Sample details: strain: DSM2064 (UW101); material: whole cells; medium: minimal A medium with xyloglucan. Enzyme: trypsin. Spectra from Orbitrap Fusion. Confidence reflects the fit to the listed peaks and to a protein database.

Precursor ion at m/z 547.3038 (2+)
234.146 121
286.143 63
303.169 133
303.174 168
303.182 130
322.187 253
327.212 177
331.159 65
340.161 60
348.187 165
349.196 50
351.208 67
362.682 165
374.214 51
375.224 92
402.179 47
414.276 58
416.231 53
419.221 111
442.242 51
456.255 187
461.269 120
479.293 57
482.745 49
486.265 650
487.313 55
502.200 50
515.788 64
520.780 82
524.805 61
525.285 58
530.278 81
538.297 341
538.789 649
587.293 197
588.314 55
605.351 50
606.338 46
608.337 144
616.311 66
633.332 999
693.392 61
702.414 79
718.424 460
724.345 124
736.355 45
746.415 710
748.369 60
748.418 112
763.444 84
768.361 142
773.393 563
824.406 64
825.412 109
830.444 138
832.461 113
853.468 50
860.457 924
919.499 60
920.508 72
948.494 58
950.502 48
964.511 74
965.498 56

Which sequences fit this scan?
1. LRTDFLNSK	99%

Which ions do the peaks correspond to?
y2 (234.146); y3-NH3 (331.159); y3 (348.187); y4 (461.269); b4 (486.265); precursor-H2O^2 (538.297); precursor-NH3^2 (538.789); y5 (608.337); b5-NH3 (616.311); b5 (633.332); a6 (718.424); b6 (746.415); y7 (824.406); a7 (832.461); b7 (860.457)